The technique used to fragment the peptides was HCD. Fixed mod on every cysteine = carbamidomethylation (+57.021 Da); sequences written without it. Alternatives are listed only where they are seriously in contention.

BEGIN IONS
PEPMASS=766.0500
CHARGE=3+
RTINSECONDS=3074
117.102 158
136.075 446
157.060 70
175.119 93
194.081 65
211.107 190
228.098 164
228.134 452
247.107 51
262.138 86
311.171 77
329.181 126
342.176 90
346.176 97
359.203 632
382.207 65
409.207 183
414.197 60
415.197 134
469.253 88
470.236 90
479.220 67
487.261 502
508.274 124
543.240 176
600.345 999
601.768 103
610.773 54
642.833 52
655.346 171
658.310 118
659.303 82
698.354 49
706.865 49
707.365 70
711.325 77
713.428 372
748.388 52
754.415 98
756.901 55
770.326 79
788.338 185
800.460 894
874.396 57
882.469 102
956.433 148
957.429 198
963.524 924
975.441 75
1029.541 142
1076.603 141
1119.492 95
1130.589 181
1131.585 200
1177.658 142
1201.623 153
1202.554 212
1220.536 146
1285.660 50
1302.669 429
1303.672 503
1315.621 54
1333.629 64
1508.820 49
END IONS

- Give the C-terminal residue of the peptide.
  R (arginine).

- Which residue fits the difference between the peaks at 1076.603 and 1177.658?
  A difference of 101.055 is observed; it matches threonine (T), residue mass 101.048.

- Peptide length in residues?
  The peptide has 21 residues.

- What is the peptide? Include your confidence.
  {"SSAPTSQEPAYTLYSLIQPSR": "almost certain"}

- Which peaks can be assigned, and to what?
  immonium Y 136.08
b2-H2O+ 157.06
y1+ 175.12
b3-H2O+ 228.10
y3-NH3+ 342.18
y3+ 359.20
PTSQ internal 414.20
y4-H2O+ 469.25
y4-NH3+ 470.24
y4+ 487.26
PTSQE internal 543.24
y5+ 600.35
b7+ 659.30
y6+ 713.43
b8-H2O+ 770.33
b8+ 788.34
y7+ 800.46
b10+ 956.43
y8+ 963.52
y9+ 1076.60
b11+ 1119.49
y10+ 1177.66
b12+ 1220.54
b13-H2O+ 1315.62
b13+ 1333.63
y13+ 1508.82

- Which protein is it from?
  Natural killer cell receptor 2B4 (CD244, Q9BZW8), residues 304 to 324.

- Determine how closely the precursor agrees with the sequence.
  The m/z calculates to 766.0534, so the error is -4.4 ppm.

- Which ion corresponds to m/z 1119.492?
  m/z 1119.492 corresponds to b11+, i.e. the first 11 residues (SSAPTSQEPAY), charge 1+.